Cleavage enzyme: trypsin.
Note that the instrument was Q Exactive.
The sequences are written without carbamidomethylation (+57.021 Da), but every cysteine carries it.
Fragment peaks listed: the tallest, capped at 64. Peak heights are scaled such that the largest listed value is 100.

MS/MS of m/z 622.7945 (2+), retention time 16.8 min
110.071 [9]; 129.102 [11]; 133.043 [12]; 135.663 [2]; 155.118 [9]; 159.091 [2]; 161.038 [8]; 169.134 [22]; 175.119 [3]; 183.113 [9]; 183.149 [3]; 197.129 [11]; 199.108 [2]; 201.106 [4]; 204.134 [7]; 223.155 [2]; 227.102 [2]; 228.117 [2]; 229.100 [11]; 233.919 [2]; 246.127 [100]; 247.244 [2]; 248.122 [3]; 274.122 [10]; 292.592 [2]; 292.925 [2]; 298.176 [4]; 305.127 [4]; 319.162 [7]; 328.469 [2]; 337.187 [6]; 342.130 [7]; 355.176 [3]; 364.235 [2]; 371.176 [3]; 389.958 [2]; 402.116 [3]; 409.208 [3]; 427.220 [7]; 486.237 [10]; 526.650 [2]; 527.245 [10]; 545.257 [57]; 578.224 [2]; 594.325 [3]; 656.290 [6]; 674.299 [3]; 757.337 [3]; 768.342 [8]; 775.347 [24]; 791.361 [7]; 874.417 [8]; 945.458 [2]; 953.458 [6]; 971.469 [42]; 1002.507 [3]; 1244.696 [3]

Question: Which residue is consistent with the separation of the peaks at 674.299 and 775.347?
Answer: The residue mass of threonine (T) is 101.048, which matches the gap of 101.048.

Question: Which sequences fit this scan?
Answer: CLPVTEPEN[+0.9840]GK (confidence 99%)

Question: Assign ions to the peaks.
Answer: 204.13 y2, 319.16 y3, 545.26 y5, 674.30 y6, 775.35 y7, 874.42 y8, 971.47 y9, 486.24 y9^2, 274.12 b2, 371.18 b3, 129.10 y1-H2O, 527.25 y5-H2O, 656.29 y6-H2O, 757.34 y7-H2O, 953.46 y9-H2O, 133.04 a1, 246.13 a2, 169.13 internal-PV-CO, 197.13 internal-PV, 199.11 internal-EP-CO, 227.10 internal-EP, 298.18 internal-PVT, 342.13 internal-PEN[+0.9840], 427.22 internal-PVTE

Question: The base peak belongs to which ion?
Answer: The peak at m/z 246.127 belongs to a2, i.e. the first 2 residues (CL), charge 1+, minus CO.

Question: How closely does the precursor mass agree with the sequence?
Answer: The m/z should be 622.7950 in theory, so the error is -0.8 ppm.

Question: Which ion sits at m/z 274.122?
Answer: The ion at m/z 274.122 is b2, corresponding to the first 2 residues (CL), charge 1+.